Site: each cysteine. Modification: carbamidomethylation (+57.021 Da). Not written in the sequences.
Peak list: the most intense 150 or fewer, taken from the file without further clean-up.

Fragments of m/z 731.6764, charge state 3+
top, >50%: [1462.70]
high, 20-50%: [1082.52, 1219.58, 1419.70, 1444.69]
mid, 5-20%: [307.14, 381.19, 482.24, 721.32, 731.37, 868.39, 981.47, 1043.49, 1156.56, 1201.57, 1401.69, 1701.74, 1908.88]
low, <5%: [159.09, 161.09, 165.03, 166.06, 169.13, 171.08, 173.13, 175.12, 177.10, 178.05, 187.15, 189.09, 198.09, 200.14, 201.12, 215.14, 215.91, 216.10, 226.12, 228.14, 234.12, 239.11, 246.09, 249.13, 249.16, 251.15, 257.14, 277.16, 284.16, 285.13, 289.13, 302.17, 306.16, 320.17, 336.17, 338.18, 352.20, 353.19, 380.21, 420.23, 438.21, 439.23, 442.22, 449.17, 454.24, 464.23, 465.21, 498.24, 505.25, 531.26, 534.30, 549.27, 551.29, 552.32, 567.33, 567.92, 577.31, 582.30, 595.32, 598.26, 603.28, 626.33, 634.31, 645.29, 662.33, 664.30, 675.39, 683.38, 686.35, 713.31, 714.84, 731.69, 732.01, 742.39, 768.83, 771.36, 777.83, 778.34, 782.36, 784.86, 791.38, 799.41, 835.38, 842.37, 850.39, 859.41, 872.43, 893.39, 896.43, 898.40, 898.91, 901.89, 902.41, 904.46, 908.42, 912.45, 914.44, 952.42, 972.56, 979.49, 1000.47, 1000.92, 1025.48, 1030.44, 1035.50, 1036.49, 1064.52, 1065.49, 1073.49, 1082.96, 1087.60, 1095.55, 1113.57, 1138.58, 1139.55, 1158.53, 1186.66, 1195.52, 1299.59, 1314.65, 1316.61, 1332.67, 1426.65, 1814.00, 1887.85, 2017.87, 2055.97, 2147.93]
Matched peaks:
175.12  y1 +R
306.16  y2 +M
662.33  y5 +QLD
791.38  y6 +E
904.46  y7 +L
1035.50  y8 +M
582.30  y9++ +K
898.40  y14++
1908.88  y15 +I
2055.97  y16 +F
285.13  b2 +HF
626.33  b5 +ILD
1030.44  b8 +ECD
1158.53  b9 +K
645.29  b10++ +M
1887.85  b15
289.13  y2-NH3
380.21  b3-H2O
257.14  a2
Peptide call: HFILDECDKMLEQLDMR
Probability correct: 0.90
PTMs: only the fixed ones; Molecular formula: C93H149N25O30S3; Monoisotopic mass: 2192.0064 Da; Mass error: +0.4 ppm; Explained intensity: 6%; Bonds covered: 11 of 16; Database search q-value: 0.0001; Protein: Spliceosome RNA helicase DDX39B (DDX39B, Q13838); Species: Homo sapiens; Order not shown by the fragments: L4-D5, E6-D8, Q13-D15

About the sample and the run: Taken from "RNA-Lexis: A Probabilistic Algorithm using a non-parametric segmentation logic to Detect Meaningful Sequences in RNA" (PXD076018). The origin of the sample is Homo sapiens. Proteins were digested with trypsin. Run on Orbitrap Exploris 480. The peak lists were processed by MaxQuant, which moves fragments of known charge to their 1+ m/z.